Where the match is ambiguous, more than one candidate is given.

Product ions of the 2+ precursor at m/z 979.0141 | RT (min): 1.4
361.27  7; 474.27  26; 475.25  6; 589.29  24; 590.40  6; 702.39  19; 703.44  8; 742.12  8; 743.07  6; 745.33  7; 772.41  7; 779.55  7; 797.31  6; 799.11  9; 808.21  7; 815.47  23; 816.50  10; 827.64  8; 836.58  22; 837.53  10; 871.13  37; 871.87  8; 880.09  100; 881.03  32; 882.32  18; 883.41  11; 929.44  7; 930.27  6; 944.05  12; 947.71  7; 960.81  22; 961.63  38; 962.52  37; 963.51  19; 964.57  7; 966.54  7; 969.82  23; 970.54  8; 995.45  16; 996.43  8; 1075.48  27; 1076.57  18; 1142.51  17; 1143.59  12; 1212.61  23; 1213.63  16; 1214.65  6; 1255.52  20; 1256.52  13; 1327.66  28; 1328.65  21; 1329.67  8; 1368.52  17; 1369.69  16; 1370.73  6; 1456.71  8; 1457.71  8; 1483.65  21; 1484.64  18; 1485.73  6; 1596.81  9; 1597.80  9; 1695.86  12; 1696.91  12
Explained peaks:
361.27: y3+ +VDK
474.27: y4+ +L
589.29: y5+ +D
702.39: y6+ +L
815.47: y7+ +L
962.52: y8+ +F
1075.48: y9+ +L
1212.61: y10+ +H
1327.66: y11+ +N(deam)
1456.71: y12+ +E
779.55: y13++ +T
836.58: y15++ +GG
880.09: y16++ +S
929.44: y17++ +V
745.33: b8+
882.32: b9+ +H
995.45: b10+ +L
1142.51: b11+ +F
1255.52: b12+ +L
1368.52: b13+ +L
1483.65: b14+ +D
1596.81: b15+ +L
1695.86: b16+ +V
797.31: y7-H2O+
1597.80: y14-NH3+
871.13: y16-H2O++
799.11: b15++ or y14-H2O++
969.82: precursor-H2O++
475.25: y4+ isotope
590.40: y5+ isotope
703.44: y6+ isotope
816.50: y7+ isotope
883.41: b9+ isotope
963.51: y8+ isotope
996.43: b10+ isotope
1076.57: y9+ isotope
1143.59: b11+ isotope
1213.63: y10+ isotope
1256.52: b12+ isotope
1328.65: y11+ isotope
1369.69: b13+ isotope
1457.71: y12+ isotope
1484.64: b14+ isotope
1696.91: b16+ isotope
Interpretation: VVSGGTEN(deam)HLFLLDLVDK
Probability correct: 0.98
Next best: -
PTMs: deamidation on N8
Molecular formula: C88H141N21O29
Calculated monoisotopic mass: 1956.0204 Da
Bond coverage: 15 of 17
Measured neutral mass: 1956.014 Da
Residues the ladder does not order: D17-K18

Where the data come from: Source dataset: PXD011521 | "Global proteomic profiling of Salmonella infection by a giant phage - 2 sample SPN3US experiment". The protease used was trypsin. For these measurements the instrument was LTQ Orbitrap Velos. Low-resolution MS/MS; allow 0.5 m/z on fragment masses.